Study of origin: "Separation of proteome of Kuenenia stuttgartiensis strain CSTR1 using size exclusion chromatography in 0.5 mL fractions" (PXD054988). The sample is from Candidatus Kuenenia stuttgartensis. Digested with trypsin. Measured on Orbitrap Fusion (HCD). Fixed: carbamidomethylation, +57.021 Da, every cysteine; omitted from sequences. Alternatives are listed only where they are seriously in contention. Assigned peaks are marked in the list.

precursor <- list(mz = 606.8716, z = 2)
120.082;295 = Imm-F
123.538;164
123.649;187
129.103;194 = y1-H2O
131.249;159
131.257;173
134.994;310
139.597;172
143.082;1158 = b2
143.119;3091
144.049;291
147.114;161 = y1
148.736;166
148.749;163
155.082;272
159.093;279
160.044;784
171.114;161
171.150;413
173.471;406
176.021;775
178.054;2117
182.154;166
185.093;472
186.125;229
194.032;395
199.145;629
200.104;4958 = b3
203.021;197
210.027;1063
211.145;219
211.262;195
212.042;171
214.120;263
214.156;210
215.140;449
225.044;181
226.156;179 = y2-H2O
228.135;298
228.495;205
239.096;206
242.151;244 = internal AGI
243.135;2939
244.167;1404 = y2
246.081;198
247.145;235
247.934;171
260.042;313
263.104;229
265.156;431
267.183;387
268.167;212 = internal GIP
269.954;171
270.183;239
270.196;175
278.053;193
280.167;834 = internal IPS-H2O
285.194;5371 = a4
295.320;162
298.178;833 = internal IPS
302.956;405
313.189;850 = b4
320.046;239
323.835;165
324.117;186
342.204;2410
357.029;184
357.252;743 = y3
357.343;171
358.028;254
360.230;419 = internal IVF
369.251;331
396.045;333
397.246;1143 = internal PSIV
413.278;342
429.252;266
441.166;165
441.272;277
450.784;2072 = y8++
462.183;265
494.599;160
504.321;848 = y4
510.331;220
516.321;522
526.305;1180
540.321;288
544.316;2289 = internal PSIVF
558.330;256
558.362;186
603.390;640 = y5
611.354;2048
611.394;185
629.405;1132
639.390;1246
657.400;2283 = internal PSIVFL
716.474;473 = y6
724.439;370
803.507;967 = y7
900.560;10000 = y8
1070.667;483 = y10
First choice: AAGIPSIVFLPK (secure)
Modifications: none | Calculated mass: 1211.7278 Da | Backbone bonds with an ion: 10 of 11 | Precursor neutral mass: 1211.729 Da